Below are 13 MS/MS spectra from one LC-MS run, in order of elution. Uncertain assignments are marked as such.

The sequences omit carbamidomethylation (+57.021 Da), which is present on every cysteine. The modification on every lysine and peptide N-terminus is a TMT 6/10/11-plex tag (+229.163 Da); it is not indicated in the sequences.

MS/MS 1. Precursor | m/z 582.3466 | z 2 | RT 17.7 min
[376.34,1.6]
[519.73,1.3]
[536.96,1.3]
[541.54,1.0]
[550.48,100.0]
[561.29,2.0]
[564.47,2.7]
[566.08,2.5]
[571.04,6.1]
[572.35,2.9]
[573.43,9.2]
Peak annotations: 572.35: y3; 573.43: prec-H2O 2+
Rank 1: SGM[+15.9949]APVK
Probability correct: 90%
Intensity explained: 9%
Observed mass: 1162.679 Da

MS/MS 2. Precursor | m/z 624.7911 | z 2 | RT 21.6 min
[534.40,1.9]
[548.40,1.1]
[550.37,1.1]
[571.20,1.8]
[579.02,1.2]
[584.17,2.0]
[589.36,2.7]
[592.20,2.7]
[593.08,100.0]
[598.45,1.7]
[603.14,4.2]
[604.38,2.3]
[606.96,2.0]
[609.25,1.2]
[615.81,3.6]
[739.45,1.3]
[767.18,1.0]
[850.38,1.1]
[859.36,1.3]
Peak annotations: 615.81: prec-H2O 2+
Rank 1: CLTYM[+15.9949]CR
Probability correct: 90%
Intensity explained: 3%
Observed mass: 1247.568 Da

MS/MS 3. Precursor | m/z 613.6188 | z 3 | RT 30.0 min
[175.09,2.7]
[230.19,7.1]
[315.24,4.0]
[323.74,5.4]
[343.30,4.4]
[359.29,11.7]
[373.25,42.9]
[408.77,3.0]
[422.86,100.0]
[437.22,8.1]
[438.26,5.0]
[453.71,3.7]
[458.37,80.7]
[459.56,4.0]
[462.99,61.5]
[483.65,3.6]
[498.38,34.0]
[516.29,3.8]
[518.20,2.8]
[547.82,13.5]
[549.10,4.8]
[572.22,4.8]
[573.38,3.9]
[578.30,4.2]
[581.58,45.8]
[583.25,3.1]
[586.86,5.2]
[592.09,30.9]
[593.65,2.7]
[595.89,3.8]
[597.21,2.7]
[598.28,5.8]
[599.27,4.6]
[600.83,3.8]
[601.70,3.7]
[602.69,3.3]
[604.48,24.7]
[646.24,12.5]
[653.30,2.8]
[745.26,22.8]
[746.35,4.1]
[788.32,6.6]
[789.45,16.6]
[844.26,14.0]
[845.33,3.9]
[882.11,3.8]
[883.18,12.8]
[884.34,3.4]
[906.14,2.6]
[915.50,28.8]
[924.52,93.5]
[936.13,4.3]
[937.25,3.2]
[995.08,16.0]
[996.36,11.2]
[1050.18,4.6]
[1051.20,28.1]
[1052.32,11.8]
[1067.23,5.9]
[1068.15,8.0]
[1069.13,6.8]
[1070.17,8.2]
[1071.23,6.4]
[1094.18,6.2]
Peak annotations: 175.09: y1; 924.52: y8; 462.99: y8 2+; 995.08: y9; 498.38: y9 2+; 547.82: y10 2+; 597.21: y11 2+; 518.20: b3; 646.24: b4; 745.26: b5; 373.25: b5 2+; 844.26: b6; 422.86: b6 2+; 915.50: b7; 458.37: b7 2+; 746.35: b5 isotope; 845.33: b6 isotope
Rank 1: AGCQVVAPSDMM[+15.9949]DGR
Probability correct: 55%
Other candidates: AGCQVVAPSDM[+15.9949]MDGR (35%)
The site of the modification is ambiguous.
Observed mass: 1837.835 Da

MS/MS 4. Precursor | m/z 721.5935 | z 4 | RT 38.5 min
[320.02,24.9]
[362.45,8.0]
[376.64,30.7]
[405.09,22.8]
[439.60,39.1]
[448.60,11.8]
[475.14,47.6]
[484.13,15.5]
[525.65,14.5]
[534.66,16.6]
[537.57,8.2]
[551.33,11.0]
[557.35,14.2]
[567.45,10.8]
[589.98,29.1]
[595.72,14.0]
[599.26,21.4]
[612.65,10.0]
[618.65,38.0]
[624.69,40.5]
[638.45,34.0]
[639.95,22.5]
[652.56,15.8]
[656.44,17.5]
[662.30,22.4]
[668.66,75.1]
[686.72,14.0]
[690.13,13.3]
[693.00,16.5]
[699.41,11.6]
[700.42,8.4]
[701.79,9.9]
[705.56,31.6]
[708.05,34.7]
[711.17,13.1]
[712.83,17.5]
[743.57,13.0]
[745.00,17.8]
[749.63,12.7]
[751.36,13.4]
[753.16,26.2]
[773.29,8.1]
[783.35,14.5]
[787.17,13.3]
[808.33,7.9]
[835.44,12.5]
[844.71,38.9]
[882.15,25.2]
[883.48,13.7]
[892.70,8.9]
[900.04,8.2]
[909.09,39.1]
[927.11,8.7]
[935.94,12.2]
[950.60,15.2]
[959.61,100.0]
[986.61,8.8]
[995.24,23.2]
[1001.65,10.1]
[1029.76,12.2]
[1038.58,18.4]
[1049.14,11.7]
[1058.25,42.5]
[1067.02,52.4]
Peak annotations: 753.16: y6; 882.15: y7; 844.71: y12 2+; 909.09: y13 2+; 959.61: y14 2+; 1038.58: y16 2+; 1067.02: y17 2+; 567.45: b3; 638.45: b4; 751.36: b5; 376.64: b5 2+; 808.33: b6; 656.44: b11 2+; 892.70: b13 2+; 935.94: b14 2+; 624.69: b14 3+; 1001.65: b15 2+; 405.09: y3-NH3 or b6 2+; 995.24: y8-H2O or y15 2+
Rank 1: HSLALGSATEDKDSMETDDCSR
Probability correct: 99%
Intensity explained: 39%
Observed mass: 2882.345 Da

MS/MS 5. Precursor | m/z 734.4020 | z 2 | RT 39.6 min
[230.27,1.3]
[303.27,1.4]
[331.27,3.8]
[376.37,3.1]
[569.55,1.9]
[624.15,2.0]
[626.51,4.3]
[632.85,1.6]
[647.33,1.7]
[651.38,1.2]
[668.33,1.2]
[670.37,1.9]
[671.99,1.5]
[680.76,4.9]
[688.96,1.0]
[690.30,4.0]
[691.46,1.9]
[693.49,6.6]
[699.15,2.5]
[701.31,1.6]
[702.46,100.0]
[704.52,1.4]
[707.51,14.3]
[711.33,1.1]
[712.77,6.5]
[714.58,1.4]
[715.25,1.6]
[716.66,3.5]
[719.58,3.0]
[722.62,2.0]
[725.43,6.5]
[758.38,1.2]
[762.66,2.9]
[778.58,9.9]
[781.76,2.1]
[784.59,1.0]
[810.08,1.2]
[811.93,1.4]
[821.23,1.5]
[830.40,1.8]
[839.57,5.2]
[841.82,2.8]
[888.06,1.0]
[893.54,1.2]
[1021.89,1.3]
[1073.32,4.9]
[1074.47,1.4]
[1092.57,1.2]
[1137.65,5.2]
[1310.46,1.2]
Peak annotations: 376.37: y1; 778.58: y5; 1137.65: y8; 331.27: b1; 690.30: b4; 1092.57: b8; 725.43: prec-H2O 2+; 691.46: b4 isotope
Rank 1: TPM[+15.9949]DMGTIK
Probability correct: 90%
Intensity explained: 15%
Observed mass: 1466.789 Da

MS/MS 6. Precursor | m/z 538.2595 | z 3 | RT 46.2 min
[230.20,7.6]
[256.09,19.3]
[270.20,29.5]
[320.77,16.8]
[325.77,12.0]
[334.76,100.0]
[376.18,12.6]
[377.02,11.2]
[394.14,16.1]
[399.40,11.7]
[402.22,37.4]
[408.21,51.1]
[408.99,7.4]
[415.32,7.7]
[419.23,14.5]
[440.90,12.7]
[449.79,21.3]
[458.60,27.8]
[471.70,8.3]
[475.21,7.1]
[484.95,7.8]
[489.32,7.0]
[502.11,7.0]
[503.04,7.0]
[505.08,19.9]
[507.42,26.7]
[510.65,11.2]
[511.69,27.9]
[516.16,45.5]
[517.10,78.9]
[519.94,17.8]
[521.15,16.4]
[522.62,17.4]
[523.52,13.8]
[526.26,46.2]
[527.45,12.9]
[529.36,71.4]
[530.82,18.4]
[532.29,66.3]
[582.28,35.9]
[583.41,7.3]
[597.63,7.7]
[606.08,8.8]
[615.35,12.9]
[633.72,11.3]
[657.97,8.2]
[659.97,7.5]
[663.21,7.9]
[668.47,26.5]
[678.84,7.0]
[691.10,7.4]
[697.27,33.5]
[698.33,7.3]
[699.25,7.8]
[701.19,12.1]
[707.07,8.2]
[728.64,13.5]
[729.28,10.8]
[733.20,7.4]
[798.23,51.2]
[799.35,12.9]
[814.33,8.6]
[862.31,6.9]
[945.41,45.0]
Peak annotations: 419.23: y3; 582.28: y4; 697.27: y5; 798.23: y6; 945.41: y7; 402.22: b2; 334.76: b4 2+; 408.21: b5 2+; 458.60: b6 2+; 516.16: b7 2+; 663.21: b9 2+; 449.79: b6-H2O 2+; 507.42: b7-H2O 2+; 270.20: y2-H2O or b3 2+; 532.29: prec-H2O 3+; 583.41: y4 isotope; 698.33: y5 isotope; 799.35: y6 isotope
Rank 1: GDHEFTDYMIR
Probability correct: 99%
Intensity explained: 47%
Observed mass: 1611.757 Da

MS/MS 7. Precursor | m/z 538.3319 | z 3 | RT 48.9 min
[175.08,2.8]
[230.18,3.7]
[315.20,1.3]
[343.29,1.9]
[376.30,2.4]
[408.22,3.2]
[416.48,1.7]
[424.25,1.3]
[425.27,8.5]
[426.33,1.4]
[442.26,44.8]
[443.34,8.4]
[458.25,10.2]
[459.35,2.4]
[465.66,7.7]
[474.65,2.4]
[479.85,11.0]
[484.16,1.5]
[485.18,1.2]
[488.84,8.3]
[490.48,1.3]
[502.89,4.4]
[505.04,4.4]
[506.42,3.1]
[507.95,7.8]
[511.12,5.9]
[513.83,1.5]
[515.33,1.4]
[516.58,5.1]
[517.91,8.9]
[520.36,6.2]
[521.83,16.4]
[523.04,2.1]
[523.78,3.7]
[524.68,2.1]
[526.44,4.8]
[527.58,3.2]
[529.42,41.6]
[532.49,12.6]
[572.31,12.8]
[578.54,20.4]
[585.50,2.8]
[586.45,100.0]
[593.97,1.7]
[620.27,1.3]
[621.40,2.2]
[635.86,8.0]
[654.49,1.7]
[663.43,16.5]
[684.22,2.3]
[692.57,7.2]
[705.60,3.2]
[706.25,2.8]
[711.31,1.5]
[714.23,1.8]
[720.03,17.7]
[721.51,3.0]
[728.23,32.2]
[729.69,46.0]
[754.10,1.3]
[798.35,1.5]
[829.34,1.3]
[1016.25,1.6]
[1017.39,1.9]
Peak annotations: 175.08: y1; 442.26: y4; 684.22: y6; 578.54: y8 2+; 635.86: y9 2+; 458.25: b2; 408.22: b3 2+; 521.83: b5 2+; 586.45: b6 2+; 663.43: b8 2+; 720.03: b9 2+; 425.27: y4-NH3; 532.49: prec-H2O 3+; 426.33: y4-NH3 isotope; 443.34: y4 isotope; 459.35: b2 isotope
Rank 1: IDKNLEPGLR
Probability correct: 99%
Intensity explained: 50%
Observed mass: 1611.974 Da

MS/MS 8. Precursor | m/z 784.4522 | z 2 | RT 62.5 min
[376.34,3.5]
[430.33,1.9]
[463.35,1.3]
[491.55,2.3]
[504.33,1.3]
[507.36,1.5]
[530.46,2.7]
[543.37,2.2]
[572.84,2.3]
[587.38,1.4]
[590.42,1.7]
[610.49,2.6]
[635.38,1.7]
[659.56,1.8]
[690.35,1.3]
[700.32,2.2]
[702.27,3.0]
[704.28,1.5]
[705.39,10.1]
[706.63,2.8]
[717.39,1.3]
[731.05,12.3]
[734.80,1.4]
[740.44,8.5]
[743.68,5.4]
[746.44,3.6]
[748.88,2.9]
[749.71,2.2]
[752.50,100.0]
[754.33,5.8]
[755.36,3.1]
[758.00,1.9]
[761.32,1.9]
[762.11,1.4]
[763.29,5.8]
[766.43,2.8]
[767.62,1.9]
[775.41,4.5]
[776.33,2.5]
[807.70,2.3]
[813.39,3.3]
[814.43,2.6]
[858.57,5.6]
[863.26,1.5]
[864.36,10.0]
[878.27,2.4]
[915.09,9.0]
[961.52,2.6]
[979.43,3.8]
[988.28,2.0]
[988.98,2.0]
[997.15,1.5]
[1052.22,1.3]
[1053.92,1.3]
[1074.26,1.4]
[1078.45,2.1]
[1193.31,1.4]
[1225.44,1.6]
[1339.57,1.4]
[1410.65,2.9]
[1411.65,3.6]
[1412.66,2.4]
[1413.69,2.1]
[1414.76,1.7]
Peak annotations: 376.34: y1; 543.37: b3; 775.41: prec-H2O 2+
Rank 1: TVLM[+15.9949]ATAQMK
Probability correct: 90%
Intensity explained: 4%
Observed mass: 1566.890 Da

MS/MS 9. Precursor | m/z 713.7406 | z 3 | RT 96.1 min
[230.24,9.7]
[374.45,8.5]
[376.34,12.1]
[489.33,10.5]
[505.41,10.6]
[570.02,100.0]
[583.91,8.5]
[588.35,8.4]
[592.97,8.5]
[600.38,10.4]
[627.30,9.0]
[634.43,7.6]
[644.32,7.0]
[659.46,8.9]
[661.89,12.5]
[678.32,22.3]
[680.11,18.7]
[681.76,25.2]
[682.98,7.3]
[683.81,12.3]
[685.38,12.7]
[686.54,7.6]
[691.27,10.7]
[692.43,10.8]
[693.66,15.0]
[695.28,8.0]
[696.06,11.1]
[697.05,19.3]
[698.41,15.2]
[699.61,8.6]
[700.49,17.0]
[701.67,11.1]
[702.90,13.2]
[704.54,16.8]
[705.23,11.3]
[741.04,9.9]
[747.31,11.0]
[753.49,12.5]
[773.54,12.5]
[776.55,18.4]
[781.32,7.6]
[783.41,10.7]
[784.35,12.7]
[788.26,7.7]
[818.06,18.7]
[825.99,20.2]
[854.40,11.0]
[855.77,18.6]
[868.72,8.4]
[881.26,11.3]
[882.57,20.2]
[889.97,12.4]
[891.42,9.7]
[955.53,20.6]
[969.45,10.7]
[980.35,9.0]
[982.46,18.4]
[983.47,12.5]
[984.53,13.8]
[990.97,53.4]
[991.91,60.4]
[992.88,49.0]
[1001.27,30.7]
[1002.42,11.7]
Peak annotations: 376.34: y1; 505.41: y2; 634.43: y3; 781.32: y4; 570.02: y5 2+; 627.30: y6 2+; 683.81: y7 2+; 741.04: y8 2+; 776.55: y9 2+; 825.99: y10 2+; 889.97: y11 2+; 489.33: b2; 588.35: b3; 659.46: b4; 773.54: b5; 1001.27: b7; 680.11: b8 2+; 753.49: b9 2+; 818.06: b10 2+; 882.57: b11 2+; 1002.42: b7 isotope
Rank 1: MQVANIDKFEEK
Probability correct: 99%
Intensity explained: 36%
Observed mass: 2138.200 Da

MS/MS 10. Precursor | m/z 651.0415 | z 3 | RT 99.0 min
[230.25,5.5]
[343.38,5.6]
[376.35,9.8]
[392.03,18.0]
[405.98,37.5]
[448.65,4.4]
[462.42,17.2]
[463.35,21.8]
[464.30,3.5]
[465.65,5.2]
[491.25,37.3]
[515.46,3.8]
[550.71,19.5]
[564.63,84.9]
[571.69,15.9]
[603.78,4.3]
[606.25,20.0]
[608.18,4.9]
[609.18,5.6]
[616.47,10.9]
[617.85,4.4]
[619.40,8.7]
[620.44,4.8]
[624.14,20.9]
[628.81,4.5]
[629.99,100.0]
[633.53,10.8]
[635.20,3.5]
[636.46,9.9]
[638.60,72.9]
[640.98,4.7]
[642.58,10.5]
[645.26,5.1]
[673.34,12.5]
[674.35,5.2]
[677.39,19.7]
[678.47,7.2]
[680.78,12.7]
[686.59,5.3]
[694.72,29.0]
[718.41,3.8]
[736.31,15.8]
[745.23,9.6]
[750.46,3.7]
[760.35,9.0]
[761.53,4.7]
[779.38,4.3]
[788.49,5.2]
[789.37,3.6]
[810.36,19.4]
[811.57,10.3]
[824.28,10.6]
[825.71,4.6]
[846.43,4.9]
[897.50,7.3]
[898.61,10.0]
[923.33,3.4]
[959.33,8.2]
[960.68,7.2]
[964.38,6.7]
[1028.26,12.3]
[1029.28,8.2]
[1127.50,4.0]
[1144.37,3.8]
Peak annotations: 376.35: y1; 463.35: y2; 677.39: y4; 824.28: y5; 571.69: y8 2+; 616.47: b4; 673.34: b5; 810.36: b6; 405.98: b6 2+; 923.33: b7; 462.42: b7 2+; 491.25: b8 2+; 1127.50: b9; 564.63: b9 2+; 694.72: b11 2+; 788.49: b13 2+; 745.23: b12 2+ or y12-H2O 2+; 464.30: y2 isotope; 674.35: b5 isotope; 678.47: y4 isotope
Rank 1: TLATGHLGFM[+15.9949]ITSK
Probability correct: 99%
Intensity explained: 42%
Observed mass: 1950.103 Da

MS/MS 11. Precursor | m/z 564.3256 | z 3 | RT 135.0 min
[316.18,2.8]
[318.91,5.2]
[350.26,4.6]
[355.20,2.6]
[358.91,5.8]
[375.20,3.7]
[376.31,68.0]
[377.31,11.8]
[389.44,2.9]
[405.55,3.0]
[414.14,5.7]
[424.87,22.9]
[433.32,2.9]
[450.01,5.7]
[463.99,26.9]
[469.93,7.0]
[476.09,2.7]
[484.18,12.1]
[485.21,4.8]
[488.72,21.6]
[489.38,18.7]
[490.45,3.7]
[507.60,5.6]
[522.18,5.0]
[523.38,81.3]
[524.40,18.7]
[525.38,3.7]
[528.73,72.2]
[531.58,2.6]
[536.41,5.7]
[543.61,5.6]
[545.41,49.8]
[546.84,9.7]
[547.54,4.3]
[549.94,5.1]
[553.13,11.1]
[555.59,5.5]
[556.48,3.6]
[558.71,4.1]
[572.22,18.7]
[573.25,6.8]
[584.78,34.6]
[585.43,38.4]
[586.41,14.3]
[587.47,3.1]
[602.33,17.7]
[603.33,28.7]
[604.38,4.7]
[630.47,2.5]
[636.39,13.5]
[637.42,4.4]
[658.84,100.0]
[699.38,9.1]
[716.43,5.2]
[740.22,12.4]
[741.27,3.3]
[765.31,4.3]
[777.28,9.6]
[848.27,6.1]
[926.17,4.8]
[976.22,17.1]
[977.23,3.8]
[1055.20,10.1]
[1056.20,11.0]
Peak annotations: 376.31: y1; 523.38: y2; 636.39: y3; 765.31: y4; 572.22: b3; 740.22: b5; 463.99: b6 2+; 528.73: b7 2+; 584.78: b8 2+; 658.84: b9 2+; 377.31: y1 isotope; 524.40: y2 isotope; 573.25: b3 isotope; 637.42: y3 isotope; 741.27: b5 isotope
Rank 1: ENVPAWEIFK
Probability correct: 98%
Intensity explained: 52%
Observed mass: 1689.955 Da

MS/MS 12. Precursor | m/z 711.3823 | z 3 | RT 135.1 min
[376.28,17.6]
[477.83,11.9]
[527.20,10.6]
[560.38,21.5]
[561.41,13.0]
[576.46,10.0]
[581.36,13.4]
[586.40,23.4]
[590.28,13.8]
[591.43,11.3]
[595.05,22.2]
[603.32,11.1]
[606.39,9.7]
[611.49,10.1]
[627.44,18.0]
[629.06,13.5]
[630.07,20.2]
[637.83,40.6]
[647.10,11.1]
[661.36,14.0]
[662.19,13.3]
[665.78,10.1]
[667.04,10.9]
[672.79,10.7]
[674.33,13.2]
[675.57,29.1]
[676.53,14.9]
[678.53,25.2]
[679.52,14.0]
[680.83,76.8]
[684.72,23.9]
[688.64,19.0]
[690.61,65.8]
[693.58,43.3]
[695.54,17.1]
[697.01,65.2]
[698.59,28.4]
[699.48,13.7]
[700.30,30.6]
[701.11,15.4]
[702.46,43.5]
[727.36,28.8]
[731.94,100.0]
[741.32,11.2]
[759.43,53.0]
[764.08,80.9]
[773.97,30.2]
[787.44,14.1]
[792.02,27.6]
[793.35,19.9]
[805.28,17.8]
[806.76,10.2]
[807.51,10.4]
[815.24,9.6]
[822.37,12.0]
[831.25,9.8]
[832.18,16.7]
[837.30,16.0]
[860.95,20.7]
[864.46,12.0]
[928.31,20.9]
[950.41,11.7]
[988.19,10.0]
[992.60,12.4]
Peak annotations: 586.40: y5; 700.30: y6; 837.30: y7; 950.41: y8; 793.35: b5; 773.97: b11 2+; 822.37: b12 2+; 376.28: a2; 701.11: y6 isotope
Rank 1: SSEFIFLELHNPVSQR
Probability correct: 98%
Intensity explained: 12%
Observed mass: 2131.125 Da

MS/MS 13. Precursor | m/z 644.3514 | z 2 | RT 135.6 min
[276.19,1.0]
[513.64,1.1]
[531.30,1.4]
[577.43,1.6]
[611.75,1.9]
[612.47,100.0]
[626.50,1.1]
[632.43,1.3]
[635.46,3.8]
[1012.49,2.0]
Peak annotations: 276.19: y2; 1012.49: b6; 577.43: a3; 635.46: prec-H2O 2+
Rank 1: DIFM[+15.9949]FITR
Probability correct: 60%
Observed mass: 1286.688 Da

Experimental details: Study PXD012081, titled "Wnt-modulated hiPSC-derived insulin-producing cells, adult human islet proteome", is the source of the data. The sample material stems from Homo sapiens. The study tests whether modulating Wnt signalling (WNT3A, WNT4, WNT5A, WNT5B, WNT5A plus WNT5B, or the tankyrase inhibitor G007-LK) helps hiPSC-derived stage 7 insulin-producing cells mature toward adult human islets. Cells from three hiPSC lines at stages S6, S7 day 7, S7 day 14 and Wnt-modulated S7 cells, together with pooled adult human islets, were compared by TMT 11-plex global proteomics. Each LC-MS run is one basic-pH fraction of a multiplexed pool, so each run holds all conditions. Experimental condition: run type: fraction series; material: hiPSC-derived pancreatic endocrine cells and adult pancreatic islets (mixed in TMT pool); extract: basic pH reversed-phase peptide fraction. Digestion enzyme: trypsin. Run on Orbitrap Fusion, fragmented with CID. Fragments were measured at unit resolution, so match them within 0.5 m/z.